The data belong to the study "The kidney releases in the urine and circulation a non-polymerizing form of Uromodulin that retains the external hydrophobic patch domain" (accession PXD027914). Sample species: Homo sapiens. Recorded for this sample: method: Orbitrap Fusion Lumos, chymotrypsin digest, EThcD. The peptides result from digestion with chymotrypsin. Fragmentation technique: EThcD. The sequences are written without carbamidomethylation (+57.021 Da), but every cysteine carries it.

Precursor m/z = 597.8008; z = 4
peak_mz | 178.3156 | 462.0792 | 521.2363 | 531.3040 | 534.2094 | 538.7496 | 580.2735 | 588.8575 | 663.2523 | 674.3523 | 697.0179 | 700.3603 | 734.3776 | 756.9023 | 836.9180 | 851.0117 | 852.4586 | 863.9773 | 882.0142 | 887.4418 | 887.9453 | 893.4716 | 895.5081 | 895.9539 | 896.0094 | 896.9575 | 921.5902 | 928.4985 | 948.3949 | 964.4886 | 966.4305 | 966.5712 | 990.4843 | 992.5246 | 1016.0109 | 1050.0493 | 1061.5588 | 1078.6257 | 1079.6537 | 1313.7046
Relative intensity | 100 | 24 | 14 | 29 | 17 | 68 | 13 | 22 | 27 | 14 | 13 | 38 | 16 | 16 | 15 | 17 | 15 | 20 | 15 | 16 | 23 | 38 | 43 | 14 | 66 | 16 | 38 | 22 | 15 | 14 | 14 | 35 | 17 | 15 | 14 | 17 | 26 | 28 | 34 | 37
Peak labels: b8-H2O 2+ = 521.2363; c4 = 534.2094; c8 2+ = 538.7496; c5 = 663.2523; c11 2+ = 700.3603; c18 3+ = 734.3776; c12 2+ = 756.9023; c13 2+ = 836.9180; z14 2+ = 863.9773; c14 2+ = 887.4418; c14 2+ M+1 = 887.9453; z15 2+ = 928.4985; c7 = 948.3949; z8 = 990.4843; z16 2+ = 992.5246; c16 2+ = 1016.0109; z11 = 1313.7046
Peptide call: NCNQEREKLPILCTKEGLW (very high)
Elemental formula: C102H166N30O32S2 | Calculated monoisotopic mass: 2387.1726 Da | Precursor mass error: +0.6 ppm | Explained intensity: 38% | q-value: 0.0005 | Source protein: Pappalysin-2 (PAPPA2, Q9BXP8) | Protein's organism: Homo sapiens | Observed mass: 2387.174 Da